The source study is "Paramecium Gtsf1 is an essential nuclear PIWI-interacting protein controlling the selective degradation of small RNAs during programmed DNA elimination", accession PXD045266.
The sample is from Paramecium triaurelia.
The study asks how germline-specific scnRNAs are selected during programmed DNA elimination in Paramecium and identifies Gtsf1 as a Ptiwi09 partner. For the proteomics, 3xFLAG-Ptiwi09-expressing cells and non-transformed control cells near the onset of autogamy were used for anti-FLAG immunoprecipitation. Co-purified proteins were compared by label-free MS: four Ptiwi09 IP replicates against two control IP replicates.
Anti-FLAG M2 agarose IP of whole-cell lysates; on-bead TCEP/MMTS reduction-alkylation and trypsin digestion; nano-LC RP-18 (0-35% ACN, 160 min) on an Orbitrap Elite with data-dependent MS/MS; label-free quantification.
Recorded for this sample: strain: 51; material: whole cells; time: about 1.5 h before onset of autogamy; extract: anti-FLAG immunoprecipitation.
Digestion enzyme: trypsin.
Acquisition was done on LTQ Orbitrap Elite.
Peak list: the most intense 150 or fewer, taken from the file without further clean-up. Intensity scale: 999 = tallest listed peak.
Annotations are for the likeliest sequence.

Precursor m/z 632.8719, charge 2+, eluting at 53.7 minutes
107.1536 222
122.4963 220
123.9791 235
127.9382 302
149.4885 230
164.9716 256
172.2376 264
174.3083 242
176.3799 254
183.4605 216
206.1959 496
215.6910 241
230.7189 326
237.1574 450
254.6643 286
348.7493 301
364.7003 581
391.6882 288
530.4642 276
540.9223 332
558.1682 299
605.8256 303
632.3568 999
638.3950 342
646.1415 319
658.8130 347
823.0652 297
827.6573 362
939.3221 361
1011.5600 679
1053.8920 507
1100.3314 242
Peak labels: no assignments
Candidates: unidentified
Precursor neutral mass: 1263.729 Da